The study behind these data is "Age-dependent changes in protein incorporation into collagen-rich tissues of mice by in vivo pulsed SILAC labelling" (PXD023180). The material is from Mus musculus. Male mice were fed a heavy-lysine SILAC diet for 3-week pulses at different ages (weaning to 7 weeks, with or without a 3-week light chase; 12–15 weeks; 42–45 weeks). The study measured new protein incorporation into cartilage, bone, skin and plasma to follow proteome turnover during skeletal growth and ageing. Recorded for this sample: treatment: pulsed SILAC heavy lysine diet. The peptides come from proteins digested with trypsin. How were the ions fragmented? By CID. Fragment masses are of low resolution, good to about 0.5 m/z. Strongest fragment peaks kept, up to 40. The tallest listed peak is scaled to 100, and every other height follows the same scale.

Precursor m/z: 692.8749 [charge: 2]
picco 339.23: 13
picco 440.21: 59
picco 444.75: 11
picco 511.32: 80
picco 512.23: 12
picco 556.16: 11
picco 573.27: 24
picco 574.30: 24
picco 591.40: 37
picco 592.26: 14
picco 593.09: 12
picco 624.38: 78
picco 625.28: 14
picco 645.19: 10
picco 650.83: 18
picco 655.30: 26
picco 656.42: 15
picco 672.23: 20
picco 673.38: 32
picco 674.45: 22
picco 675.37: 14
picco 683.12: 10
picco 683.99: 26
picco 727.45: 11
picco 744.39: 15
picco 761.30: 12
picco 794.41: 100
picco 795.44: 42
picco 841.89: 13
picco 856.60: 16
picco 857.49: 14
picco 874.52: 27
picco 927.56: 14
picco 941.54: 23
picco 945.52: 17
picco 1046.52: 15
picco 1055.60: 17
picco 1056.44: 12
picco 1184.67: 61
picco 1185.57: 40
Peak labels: 339.23 y3; 440.21 y4; 511.32 y5; 624.38 y6; 794.41 y8; 941.54 y9; 1055.60 y10; 1184.67 y11; 591.40 b5; 761.30 b7; 874.52 b8; 945.52 b9; 1046.52 b10; 573.27 b5-H2O; 673.38 b6-NH3; 744.39 b7-NH3; 927.56 b9-H2O; 683.99 precursor-H2O(2+); 512.23 y5 iso1; 592.26 b5 iso1; 625.28 y6 iso1; 795.44 y8 iso1; 1056.44 y10 iso1; 1185.57 y11 iso1
Peptide: TVENFVALATGEK[Label:13C(6)] (prob. 99%)
Mods: a heavy SILAC label on K13; Formula: C55[13C]6H99N15O21; Error: +0.8 ppm; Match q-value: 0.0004; Taxon: Mus musculus; Precursor neutral mass: 1383.735 Da; Residues whose order the peaks leave open: T1-V2, V6-A7, G11-K13